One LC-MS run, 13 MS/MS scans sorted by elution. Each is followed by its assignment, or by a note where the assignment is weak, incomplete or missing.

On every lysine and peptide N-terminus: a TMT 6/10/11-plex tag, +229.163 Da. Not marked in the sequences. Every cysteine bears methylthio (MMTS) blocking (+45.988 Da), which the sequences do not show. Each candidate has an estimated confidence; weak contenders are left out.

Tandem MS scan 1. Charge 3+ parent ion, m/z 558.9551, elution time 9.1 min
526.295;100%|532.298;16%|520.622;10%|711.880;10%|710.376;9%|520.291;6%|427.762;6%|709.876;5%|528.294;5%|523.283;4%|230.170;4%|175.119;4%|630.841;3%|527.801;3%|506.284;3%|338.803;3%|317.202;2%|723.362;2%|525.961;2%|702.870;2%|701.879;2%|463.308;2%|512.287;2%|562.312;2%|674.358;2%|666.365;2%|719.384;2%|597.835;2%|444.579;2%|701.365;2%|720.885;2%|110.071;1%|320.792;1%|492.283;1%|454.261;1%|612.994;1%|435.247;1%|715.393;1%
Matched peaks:
175.12: y1
427.76: y6++
492.28: y7++
527.80: y8++
317.20: b1
454.26: b2
562.31: y9-H3PO4++
630.84: y10-H3PO4++
523.28: b3-H3PO4
723.36: b5-H3PO4
597.84: b8-H3PO4++
666.37: b9-H3PO4++
701.88: b10-H3PO4++
526.30: prec-H3PO4+++
110.07: H immonium
230.17: cleaved tag
What it could be:
1) SHS(ph)AEGGKHAR [almost certain]
PTMs: phosphorylation on S3; Precursor error: +1.8 ppm; Explained intensity: 62%; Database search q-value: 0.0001; Precursor neutral mass: 1673.843 Da; Stretches of unproven order: G6-A10

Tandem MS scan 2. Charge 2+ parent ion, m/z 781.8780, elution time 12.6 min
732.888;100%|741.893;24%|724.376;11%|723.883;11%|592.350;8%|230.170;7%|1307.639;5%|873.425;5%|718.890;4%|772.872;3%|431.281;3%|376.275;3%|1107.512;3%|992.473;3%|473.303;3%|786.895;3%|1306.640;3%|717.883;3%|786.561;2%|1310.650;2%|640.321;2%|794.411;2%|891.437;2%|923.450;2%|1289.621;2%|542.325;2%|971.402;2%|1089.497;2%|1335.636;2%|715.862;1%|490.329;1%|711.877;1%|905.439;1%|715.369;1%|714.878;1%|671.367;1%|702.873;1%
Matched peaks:
376.28: y1
592.35: y3
794.41: y5
923.45: y6
473.30: b2
971.40: b6
905.44: y6-H2O
992.47: y7-H3PO4
542.33: b3-H3PO4
671.37: b4-H3PO4
873.43: b6-H3PO4
1089.50: b8-H3PO4
732.89: prec-H3PO4++
772.87: prec-H2O++
230.17: cleaved tag
What it could be:
1) SRS(ph)ESDSEK [highly likely]
PTMs: phosphorylation on S3; Precursor error: +1.5 ppm; Explained intensity: 62%; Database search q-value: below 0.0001; Precursor neutral mass: 1561.741 Da; Stretches of unproven order: S1-R2, S5-D6, S7-E8

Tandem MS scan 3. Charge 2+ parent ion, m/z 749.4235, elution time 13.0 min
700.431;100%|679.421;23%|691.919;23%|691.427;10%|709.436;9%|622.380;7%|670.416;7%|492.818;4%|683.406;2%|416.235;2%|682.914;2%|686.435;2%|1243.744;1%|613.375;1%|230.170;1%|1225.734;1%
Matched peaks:
416.24: b2
492.82: y6-H3PO4++
1225.73: b7-H3PO4
613.38: b7-H3PO4++
700.43: prec-H3PO4++
230.17: cleaved tag
What it could be:
1) ADRKS(ph)VQR [highly likely]
PTMs: phosphorylation on S5; Precursor error: +6.3 ppm; Explained intensity: 56%; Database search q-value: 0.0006; Precursor neutral mass: 1496.832 Da; Stretches of unproven order: A1-D2, R3-R8

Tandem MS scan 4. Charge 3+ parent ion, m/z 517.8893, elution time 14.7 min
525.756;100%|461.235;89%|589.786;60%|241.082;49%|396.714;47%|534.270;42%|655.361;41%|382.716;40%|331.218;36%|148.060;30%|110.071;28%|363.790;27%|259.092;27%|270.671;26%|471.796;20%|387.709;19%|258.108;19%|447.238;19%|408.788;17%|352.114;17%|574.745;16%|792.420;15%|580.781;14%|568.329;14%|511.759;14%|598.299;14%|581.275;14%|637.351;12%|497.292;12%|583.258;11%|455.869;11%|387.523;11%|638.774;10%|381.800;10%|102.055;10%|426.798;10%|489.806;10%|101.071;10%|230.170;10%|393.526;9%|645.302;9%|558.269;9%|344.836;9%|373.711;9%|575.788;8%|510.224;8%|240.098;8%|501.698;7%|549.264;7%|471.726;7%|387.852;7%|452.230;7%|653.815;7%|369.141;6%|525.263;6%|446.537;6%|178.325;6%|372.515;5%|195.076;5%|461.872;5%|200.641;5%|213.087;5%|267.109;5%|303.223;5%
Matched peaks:
148.06: y1
331.22: b1
510.22: b7++
574.75: b8++
638.77: b9++
258.11: y2-H2O
259.09: y2-NH3
497.29: b3-H3PO4
568.33: b4-H3PO4
655.36: b5-H3PO4
792.42: b6-H3PO4
396.71: b6-H3PO4++
461.24: b7-H3PO4++
525.76: b8-H3PO4++
589.79: b9-H3PO4++
653.82: b10-H3PO4++
303.22: a1
267.11: int HE
101.07: Q immonium
102.06: E immonium
110.07: H immonium
230.17: cleaved tag
What it could be:
1) TPS(ph)ASHEEQQE [about even]
2) TPSAS(ph)HEEQQE [about even]
Precursor neutral mass: 1550.646 Da

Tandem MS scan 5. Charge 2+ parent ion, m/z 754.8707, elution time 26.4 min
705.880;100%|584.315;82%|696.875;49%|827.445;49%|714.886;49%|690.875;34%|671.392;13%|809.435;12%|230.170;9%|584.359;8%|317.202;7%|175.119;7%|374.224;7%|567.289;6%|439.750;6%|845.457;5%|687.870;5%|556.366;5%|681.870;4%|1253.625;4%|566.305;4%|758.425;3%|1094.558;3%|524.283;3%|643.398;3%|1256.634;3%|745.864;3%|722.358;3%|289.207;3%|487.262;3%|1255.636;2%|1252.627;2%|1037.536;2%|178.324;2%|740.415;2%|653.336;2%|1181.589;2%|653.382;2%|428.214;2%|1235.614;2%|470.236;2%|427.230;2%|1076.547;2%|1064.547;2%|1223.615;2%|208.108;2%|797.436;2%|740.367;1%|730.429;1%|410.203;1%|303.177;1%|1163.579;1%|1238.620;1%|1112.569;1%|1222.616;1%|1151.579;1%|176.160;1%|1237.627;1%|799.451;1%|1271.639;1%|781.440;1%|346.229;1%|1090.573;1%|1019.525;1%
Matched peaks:
175.12: y1
303.18: y2
487.26: y4
584.32: y5
317.20: b1
374.22: b2
584.36: b4
671.39: b5
758.43: b6
470.24: y4-NH3
566.31: y5-H2O
567.29: y5-NH3
653.34: y6-H3PO4
740.37: y7-H3PO4
1037.54: y10-H3PO4
1094.56: y11-H3PO4
653.38: b5-H2O
740.42: b6-H2O
827.45: b7-H3PO4
289.21: a1
346.23: a2
556.37: a4
643.40: a5
730.43: a6
705.88: prec-H3PO4++
745.86: prec-H2O++
410.20: int PPSQ
230.17: cleaved tag
What it could be:
1) SGPLSSS(ph)PPSQR [almost certain]
PTMs: phosphorylation on S7; Precursor error: +2.2 ppm; Explained intensity: 61%; Precursor neutral mass: 1507.727 Da; Stretches of unproven order: P3-L4, P9-S10

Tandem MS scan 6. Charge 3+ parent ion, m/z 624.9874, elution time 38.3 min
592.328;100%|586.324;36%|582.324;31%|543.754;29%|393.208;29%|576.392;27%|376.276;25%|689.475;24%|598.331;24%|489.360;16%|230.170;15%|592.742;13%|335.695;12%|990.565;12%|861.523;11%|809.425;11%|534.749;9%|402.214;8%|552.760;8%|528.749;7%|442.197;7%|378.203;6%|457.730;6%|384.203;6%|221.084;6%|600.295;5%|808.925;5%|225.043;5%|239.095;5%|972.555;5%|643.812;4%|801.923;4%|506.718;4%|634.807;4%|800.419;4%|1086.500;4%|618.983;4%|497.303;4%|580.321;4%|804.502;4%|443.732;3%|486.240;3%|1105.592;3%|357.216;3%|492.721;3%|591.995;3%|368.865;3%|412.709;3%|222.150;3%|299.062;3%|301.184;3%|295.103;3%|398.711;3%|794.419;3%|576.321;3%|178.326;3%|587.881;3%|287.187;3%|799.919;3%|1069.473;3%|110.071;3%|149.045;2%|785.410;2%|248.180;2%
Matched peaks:
376.28: y1
489.36: y2
576.39: y3
689.48: y4
804.50: y5
861.52: y6
990.57: y7
1105.59: y8
222.15: b2++
301.18: b4++
442.20: b6++
506.72: b7++
592.74: b9++
972.56: y7-H2O
497.30: b3-NH3
335.70: b5-H3PO4++
785.41: b6-H3PO4
393.21: b6-H3PO4++
457.73: b7-H3PO4++
486.24: b8-H3PO4++
1086.50: b9-H3PO4
543.75: b9-H3PO4++
600.30: b10-H3PO4++
643.81: b11-H3PO4++
592.33: prec-H3PO4+++
618.98: prec-H2O+++
230.17: cleaved tag
What it could be:
1) GRASS(ph)DEGDLSLK [highly likely]
2) GRAS(ph)SDEGDLSLK [less likely]
PTMs: phosphorylation on S5; Precursor error: +0.4 ppm; Explained intensity: 61%; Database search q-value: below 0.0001; Precursor neutral mass: 1871.940 Da; Stretches of unproven order: G1-R2, A3-S4

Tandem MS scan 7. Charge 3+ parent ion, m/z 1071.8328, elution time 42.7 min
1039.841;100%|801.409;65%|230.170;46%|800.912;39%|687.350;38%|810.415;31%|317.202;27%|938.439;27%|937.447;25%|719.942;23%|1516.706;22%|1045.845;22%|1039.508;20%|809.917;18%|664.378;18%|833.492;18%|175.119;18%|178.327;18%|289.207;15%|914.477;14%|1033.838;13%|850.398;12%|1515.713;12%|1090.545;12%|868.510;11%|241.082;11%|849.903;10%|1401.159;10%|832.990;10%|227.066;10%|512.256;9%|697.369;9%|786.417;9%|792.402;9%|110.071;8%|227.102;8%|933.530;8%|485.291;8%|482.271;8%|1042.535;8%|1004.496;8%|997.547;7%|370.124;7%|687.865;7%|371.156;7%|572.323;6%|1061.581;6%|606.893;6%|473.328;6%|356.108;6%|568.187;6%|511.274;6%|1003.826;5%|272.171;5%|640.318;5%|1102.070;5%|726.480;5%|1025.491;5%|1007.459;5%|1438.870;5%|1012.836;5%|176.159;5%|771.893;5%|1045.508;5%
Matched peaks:
175.12: y1
511.27: y4
640.32: y5
937.45: y8
849.90: y14++
317.20: b1
485.29: b3
572.32: b4
687.35: b5
786.42: b6
914.48: b7
1042.54: b8
1515.71: b13
687.87: y12-H3PO4++
800.91: y14-H3PO4++
289.21: a1
371.16: int PASD
482.27: int PEVR
110.07: H immonium
230.17: cleaved tag
801.41: y14-H3PO4++ 13C
850.40: y14++ 13C
What it could be:
1) SPASDVQQETGADPEVRLS(ph)PAEEAHQR [highly likely]
PTMs: phosphorylation on S19; Precursor error: -5.4 ppm; Explained intensity: 42%; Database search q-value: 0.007; Precursor neutral mass: 3212.477 Da; Stretches of unproven order: P2-A3, E9-D13, P14-S19, P20-E22, A24-Q26

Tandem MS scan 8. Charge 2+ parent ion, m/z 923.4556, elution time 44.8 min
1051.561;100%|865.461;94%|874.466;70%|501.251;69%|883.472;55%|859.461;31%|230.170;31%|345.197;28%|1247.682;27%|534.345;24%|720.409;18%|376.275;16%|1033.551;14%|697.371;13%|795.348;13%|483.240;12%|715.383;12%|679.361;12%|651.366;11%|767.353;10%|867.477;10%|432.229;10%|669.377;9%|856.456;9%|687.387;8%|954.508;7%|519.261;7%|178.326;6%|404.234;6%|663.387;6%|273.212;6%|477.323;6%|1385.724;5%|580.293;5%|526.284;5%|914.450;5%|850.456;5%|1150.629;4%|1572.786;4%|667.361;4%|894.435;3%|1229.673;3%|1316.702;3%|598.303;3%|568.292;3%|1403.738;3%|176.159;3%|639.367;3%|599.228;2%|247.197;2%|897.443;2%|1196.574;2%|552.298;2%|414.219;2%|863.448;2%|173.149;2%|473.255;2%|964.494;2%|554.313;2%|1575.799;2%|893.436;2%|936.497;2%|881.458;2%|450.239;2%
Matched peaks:
376.28: y1
477.32: y2
534.35: y3
663.39: y4
720.41: y5
867.48: y6
954.51: y7
1051.56: y8
526.28: y8++
1150.63: y9
1247.68: y10
345.20: b1
432.23: b2
599.23: b3
795.35: b5
850.46: y6-NH3
936.50: y7-H2O
1033.55: y8-H2O
1229.67: y10-H2O
1316.70: y11-H3PO4
1403.74: y12-H3PO4
414.22: b2-H2O
501.25: b3-H3PO4
598.30: b4-H3PO4
697.37: b5-H3PO4
881.46: b7-H3PO4
404.23: a2
767.35: a5
874.47: prec-H3PO4++
914.45: prec-H2O++
230.17: cleaved tag
What it could be:
1) DSS(ph)PVPSFGEGTK [almost certain]
PTMs: phosphorylation on S3; Precursor error: +0.2 ppm; Explained intensity: 61%; Precursor neutral mass: 1844.897 Da; Stretches of unproven order: none

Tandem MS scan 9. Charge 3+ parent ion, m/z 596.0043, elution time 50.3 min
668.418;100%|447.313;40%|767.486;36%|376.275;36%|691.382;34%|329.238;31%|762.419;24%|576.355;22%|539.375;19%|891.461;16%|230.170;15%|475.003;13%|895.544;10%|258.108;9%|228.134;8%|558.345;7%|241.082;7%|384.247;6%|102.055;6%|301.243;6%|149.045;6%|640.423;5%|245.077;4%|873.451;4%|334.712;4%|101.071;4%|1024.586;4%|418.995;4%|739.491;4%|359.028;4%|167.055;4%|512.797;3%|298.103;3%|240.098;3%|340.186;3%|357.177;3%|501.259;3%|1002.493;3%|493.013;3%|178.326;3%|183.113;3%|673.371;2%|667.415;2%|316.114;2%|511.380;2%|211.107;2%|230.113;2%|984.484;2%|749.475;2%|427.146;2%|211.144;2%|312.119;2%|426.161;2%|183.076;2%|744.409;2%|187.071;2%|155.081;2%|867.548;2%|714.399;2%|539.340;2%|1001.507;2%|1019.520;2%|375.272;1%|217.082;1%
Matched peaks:
376.28: y1
447.31: y2
576.36: y3
691.38: y4
762.42: y5
891.46: y6
1019.52: y7
329.24: b1
539.38: b3
668.42: b4
767.49: b5
895.54: b6
1024.59: b7
558.35: y3-H2O
673.37: y4-H2O
744.41: y5-H2O
873.45: y6-H2O
1001.51: y7-H2O
1002.49: y7-NH3
501.26: y7-H2O++
749.48: b5-H2O
301.24: a1
511.38: a3
640.42: a4
739.49: a5
867.55: a6
187.07: int AD
211.14: int PL
217.08: int DE-CO
228.13: int VQ
230.11: int QE-CO
240.10: int QE-H2O
245.08: int DE
258.11: int QE
298.10: int EAD-H2O
316.11: int EAD
340.19: int PLE
357.18: int EVQ
101.07: Q immonium
102.06: E immonium
230.17: cleaved tag
What it could be:
1) VPLEVQEADEAK [almost certain]
PTMs: only the fixed ones; Precursor error: -0.8 ppm; Explained intensity: 86%; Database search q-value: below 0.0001; Precursor neutral mass: 1784.991 Da; Stretches of unproven order: P2-L3

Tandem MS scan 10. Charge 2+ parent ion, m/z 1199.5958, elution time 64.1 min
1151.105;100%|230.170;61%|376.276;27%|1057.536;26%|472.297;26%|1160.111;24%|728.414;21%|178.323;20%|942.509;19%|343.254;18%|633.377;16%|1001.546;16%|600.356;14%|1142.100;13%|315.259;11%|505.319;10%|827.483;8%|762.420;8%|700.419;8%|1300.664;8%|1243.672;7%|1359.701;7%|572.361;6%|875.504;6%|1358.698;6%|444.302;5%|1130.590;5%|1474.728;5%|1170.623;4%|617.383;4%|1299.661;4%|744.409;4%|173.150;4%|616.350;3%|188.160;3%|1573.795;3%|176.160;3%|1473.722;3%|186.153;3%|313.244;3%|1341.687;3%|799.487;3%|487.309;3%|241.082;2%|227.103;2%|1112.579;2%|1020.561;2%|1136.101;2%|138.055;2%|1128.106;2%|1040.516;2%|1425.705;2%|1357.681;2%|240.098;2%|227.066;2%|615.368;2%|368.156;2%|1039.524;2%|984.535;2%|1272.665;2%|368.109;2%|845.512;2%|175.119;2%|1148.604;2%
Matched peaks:
376.28: y1
505.32: y2
633.38: y3
762.42: y4
875.50: y5
343.25: b1
472.30: b2
600.36: b3
728.41: b4
827.48: b5
942.51: b6
1057.54: b7
1170.62: b8
1299.66: b9
487.31: y2-H2O
615.37: y3-H2O
616.35: y3-NH3
744.41: y4-H2O
1001.55: y7-H3PO4
1130.59: y8-H3PO4
1243.67: y9-H3PO4
1358.70: y10-H3PO4
1473.72: y11-H3PO4
1039.52: b7-H2O
1040.52: b7-NH3
1425.71: b11-H3PO4
315.26: a1
444.30: a2
572.36: a3
700.42: a4
799.49: a5
230.17: cleaved tag
1359.70: y10-H3PO4 13C
1474.73: y11-H3PO4 13C
What it could be:
1) LEQQVDDLEGS(ph)LEQEK [almost certain]
PTMs: phosphorylation on S11; Precursor error: +2.2 ppm; Explained intensity: 62%; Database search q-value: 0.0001; Precursor neutral mass: 2397.177 Da; Stretches of unproven order: G10-S11

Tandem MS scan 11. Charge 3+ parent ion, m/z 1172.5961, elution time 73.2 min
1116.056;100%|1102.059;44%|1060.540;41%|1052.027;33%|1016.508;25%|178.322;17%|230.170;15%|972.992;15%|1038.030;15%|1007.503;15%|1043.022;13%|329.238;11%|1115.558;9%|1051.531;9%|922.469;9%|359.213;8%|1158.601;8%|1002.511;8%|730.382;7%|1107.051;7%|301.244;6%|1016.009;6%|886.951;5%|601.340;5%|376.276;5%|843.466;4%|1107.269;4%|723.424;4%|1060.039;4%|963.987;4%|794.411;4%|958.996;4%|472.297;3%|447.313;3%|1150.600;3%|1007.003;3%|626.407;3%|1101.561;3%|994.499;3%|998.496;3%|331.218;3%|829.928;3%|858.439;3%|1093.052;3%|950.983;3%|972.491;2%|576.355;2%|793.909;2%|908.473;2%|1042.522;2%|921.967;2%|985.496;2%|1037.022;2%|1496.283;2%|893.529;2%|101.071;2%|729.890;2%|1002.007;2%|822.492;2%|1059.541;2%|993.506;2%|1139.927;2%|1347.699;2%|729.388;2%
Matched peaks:
376.28: y1
359.21: b1
472.30: b2
601.34: b3
730.38: b4
843.47: b5
1059.54: b7
729.39: b10++
793.91: b11++
921.97: b15++
972.49: b16++
963.99: b16-NH3++
1007.00: b17-H3PO4++
1042.52: b18-H3PO4++
331.22: a1
101.07: Q immonium
230.17: cleaved tag
729.89: b10++ 13C
794.41: b11++ 13C
What it could be:
1) ELEEISERLEEAGGATS(ph)AQVEMNKK [highly likely]
2) ELEEISERLEEAGGAT(ph)SAQVEMNKK [less likely]
PTMs: phosphorylation on S17; Precursor error: -4.8 ppm; Explained intensity: 15%; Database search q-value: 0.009; Precursor neutral mass: 3514.766 Da; Stretches of unproven order: S6-E7, R8-E10, A12-A15, S17-K24

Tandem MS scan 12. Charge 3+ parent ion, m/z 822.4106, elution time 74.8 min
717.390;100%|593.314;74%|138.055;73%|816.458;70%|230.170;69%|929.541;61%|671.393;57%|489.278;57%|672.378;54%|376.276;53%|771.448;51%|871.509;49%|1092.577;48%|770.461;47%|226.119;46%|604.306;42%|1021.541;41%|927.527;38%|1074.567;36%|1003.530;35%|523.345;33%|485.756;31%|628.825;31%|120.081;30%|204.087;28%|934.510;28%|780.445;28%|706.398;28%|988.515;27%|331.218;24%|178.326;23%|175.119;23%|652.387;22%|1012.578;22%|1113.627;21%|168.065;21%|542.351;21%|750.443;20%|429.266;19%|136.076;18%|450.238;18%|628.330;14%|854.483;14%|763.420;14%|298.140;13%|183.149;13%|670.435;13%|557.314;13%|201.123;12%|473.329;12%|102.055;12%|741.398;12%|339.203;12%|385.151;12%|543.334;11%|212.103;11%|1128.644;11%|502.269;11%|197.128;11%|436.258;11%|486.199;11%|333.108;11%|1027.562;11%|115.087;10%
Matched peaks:
175.12: y1
489.28: y4
604.31: y5
717.39: y6
816.46: y7
929.54: y8
429.27: b2
542.35: b3
671.39: b4
770.46: b5
871.51: b6
1012.58: y9-CH4SO
1113.63: y10-CH4SO
854.48: b6-NH3
1027.56: b8-H3PO4
102.06: E immonium
136.08: Y immonium
230.17: cleaved tag
What it could be:
1) AQIEVTSS(ph)YTM(ox)LVIDNVTR [less likely]
2) AQIEVTSSY(ph)TM(ox)LVIDNVTR [less likely]
3) AQIEVTS(ph)SYTM(ox)LVIDNVTR [less likely]
4) AQIEVTSSYT(ph)M(ox)LVIDNVTR [less likely]
Precursor neutral mass: 2464.210 Da

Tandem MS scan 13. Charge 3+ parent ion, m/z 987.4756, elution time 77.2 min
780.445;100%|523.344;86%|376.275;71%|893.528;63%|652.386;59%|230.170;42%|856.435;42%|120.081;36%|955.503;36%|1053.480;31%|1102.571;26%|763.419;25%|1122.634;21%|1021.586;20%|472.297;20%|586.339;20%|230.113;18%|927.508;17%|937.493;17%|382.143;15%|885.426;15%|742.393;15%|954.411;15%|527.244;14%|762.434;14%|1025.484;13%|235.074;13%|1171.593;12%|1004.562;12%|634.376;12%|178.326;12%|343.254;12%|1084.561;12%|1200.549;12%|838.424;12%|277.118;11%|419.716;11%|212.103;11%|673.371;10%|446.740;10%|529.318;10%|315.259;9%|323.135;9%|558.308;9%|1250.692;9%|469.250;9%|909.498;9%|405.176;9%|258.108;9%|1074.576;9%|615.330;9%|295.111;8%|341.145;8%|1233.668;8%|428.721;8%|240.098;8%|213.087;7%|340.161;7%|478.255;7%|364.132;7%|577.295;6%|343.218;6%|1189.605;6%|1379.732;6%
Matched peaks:
376.28: y1
523.34: y2
652.39: y3
780.45: y4
893.53: y5
1021.59: y6
1122.63: y7
1250.69: y8
1379.73: y9
343.25: b1
472.30: b2
529.32: b3
586.34: b4
673.37: b5
954.41: b7
1053.48: b8
1200.55: b9
634.38: y3-H2O
762.43: y4-H2O
763.42: y4-NH3
1004.56: y6-NH3
1233.67: y8-NH3
742.39: b6-H3PO4
856.44: b7-H3PO4
955.50: b8-H3PO4
1102.57: b9-H3PO4
1189.61: b10-H3PO4
315.26: a1
1025.48: a8
212.10: int QT-H2O
230.11: int QT
235.07: int SM(ox)
240.10: int EQ-H2O
258.11: int EQ
277.12: int FE
295.11: int M(ox)F
364.13: int FSM(ox)-H2O
382.14: int FSM(ox)
405.18: int FEQ
120.08: F immonium
230.17: cleaved tag
What it could be:
1) IEGGSS(ph)NVFSM(ox)FEQTQIQEFK [highly likely]
2) IEGGS(ph)SNVFSM(ox)FEQTQIQEFK [less likely]
PTMs: phosphorylation on S6 and oxidation on M11; Precursor error: -1.0 ppm; Explained intensity: 80%; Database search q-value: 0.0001; Precursor neutral mass: 2959.405 Da; Stretches of unproven order: S6-N7, S10-F12

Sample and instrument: The sample material stems from Mus musculus. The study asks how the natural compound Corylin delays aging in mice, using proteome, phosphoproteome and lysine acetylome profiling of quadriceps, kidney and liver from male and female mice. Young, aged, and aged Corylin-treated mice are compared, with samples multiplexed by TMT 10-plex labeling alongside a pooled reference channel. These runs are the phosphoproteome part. Recorded for this sample: strain: C57BL/6J; material: quadriceps muscle; extract: TiO2 phosphopeptide enrichment (acetyl-lysine flow-through); sex: male; mixed groups: young, aged, aged + Corylin, pooled reference. Proteins were digested with trypsin. MS instrument: Orbitrap Fusion Lumos.